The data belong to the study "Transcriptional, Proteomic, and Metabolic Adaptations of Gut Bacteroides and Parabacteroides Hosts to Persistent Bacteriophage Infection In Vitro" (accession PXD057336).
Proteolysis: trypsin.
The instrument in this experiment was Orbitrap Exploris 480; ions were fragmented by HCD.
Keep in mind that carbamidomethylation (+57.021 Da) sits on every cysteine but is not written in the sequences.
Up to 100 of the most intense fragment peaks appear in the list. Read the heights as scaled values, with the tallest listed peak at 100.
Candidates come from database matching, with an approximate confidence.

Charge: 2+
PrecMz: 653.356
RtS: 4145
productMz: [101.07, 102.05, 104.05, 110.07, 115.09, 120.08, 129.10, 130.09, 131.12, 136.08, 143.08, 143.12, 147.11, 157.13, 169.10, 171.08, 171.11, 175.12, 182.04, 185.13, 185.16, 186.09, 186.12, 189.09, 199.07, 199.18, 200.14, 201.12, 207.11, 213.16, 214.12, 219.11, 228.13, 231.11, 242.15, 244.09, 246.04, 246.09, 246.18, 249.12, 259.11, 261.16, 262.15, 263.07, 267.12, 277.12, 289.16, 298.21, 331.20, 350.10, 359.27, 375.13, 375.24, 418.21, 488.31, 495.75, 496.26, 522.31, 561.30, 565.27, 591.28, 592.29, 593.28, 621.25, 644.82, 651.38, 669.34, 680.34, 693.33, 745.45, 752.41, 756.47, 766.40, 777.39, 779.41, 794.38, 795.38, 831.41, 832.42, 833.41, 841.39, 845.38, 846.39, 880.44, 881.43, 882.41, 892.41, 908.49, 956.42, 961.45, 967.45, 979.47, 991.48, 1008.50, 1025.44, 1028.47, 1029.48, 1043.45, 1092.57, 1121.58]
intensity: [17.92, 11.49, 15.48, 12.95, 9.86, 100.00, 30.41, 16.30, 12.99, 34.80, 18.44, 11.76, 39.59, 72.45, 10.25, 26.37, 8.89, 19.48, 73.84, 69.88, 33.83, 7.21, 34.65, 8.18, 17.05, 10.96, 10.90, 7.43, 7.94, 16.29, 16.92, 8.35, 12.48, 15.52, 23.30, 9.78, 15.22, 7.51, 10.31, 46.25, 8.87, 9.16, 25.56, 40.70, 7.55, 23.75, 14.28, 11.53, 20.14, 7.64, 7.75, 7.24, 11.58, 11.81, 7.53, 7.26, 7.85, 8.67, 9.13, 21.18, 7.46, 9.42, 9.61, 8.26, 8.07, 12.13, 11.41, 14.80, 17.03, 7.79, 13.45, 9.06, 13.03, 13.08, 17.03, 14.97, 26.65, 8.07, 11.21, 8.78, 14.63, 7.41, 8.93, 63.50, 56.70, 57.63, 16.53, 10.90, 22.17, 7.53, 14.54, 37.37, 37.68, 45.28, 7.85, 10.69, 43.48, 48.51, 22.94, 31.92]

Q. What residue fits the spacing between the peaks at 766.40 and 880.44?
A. They sit 114.04 apart, and that matches asparagine (N) (residue mass 114.04).

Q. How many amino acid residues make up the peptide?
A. The peptide has 11 residues.

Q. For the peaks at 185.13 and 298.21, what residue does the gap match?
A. Peak-to-peak difference 113.08; matches leucine or isoleucine (L/I), residue mass 113.08.

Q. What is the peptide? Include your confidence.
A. ALLQNDYELVK, probability 99%

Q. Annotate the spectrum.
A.
Q immonium 101.07
E immonium 102.05
y1-H2O+ 129.10
y1-NH3+ 130.09
Y immonium 136.08
y1+ 147.11
a2+ 157.13
b2+ 185.13
y2+ 246.18
b3+ 298.21
y3+ 359.27
y4+ 488.31
y8-H2O++ 495.75
y8-H2O++ isotope 496.26
y9++ 561.30
y5+ 651.38
y6+ 766.40
y7+ 880.44
y8-NH3+ 991.48
y8+ 1008.50
y9+ 1121.58
Probably co-isolated: DM(+15.99)SNGDM(+15.99)FLSR [z=2] - y1+ 175.12, y2+ 262.15, b2+ 263.07, b3+ 350.10, y3+ 375.24, y5+ 669.34, y7+ 841.39